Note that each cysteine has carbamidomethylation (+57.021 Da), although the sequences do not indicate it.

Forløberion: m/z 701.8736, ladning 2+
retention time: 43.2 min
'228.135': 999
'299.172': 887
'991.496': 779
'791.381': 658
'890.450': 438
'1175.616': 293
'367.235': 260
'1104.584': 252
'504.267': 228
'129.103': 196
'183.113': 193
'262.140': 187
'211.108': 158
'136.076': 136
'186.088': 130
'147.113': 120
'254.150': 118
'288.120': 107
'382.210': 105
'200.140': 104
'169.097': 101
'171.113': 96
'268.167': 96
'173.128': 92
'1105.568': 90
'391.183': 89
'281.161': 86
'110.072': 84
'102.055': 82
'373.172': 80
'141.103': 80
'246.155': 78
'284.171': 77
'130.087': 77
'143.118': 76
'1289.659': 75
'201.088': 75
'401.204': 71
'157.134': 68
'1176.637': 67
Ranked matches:
1. LNALTVGTELEDK | 99%
Elemental formula: C60H103N15O23
Calculated mass: 1401.7351 Da
Error: -1.8 ppm
Share of listed intensity explained: 76%
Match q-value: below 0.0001
Source protein: Manganese/iron superoxide dismutase C-terminal domain-containing protein (FUG_LOCUS426011, A0A2H3HBB1)
Position in protein: 65-77
Species: Gibberella zeae
Stretches of unproven order: G7-E9
Ion assignments: 102.06 is immonium E, 129.10 is y(1)-H2O, 130.09 is y(1)-NH3, 147.11 is y(1), 186.09 is int(NA), 200.14 is a(2), 211.11 is b(2)-NH3, 228.14 is b(2), 262.14 is y(2), 281.16 is b(3)-H2O, 288.12 is int(GTE), 299.17 is b(3), 373.17 is y(3)-H2O, 391.18 is y(3), 401.20 is int(GTEL), 504.27 is y(4), 791.38 is y(7), 890.45 is y(8), 991.50 is y(9), 1104.58 is y(10), 1175.62 is y(11), 1289.66 is y(12)

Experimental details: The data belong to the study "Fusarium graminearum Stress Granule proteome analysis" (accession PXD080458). Sample species: Fusarium graminearum. Recorded for this sample: extract: stress granule-enriched fraction. The proteins were cleaved with trypsin. MS instrument: Q Exactive.